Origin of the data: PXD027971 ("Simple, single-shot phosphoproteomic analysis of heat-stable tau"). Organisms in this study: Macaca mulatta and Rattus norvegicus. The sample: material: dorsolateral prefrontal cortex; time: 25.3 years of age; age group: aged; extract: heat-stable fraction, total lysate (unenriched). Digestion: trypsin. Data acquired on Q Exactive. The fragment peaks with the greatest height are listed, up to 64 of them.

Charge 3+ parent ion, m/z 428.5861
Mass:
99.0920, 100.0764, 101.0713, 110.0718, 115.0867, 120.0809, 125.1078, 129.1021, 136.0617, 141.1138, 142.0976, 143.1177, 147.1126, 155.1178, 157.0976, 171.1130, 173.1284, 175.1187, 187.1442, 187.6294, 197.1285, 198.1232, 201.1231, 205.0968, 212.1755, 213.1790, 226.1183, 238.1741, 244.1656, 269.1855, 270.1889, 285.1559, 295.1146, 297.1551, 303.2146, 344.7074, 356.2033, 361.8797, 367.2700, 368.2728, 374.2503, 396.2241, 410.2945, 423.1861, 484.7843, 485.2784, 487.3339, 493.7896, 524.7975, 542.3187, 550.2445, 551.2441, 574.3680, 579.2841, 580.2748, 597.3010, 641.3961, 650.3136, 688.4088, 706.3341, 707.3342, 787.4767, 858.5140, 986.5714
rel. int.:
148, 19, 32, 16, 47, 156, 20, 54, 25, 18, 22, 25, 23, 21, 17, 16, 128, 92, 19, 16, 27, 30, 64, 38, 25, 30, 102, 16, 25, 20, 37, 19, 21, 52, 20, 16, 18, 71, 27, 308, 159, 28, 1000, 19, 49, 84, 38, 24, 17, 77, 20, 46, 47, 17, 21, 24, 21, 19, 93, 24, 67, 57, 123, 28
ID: LSPQAVNSIAKR
How sure: high
Modifications: none; Formula: C55H98N18O17; Calculated monoisotopic mass: 1282.7357 Da; Precursor error: +0.6 ppm; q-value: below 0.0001; Source protein: Sorcin (SRI, F7GSM8); Location: 136-147; Measured neutral mass: 1282.736 Da; Order not fixed by the main ion series: L1-S2
Peak labels: 101.0713: immonium Q, 173.1284: a(2), 175.1187: y(1), 187.6294: y(3)(2+), 201.1231: b(2), 285.1559: internal AVN, 297.1551: internal PQA, 303.2146: y(2), 344.7074: y(6)(2+), 361.8797: y(10)(3+), 374.2503: y(3), 396.2241: internal PQAV, 484.7843: y(9)-H2O(2+), 485.2784: y(9)-NH3(2+), 487.3339: y(4), 493.7896: y(9)(2+), 542.3187: y(10)(2+), 574.3680: y(5), 597.3010: internal PQAVNS, 688.4088: y(6), 787.4767: y(7), 858.5140: y(8), 986.5714: y(9)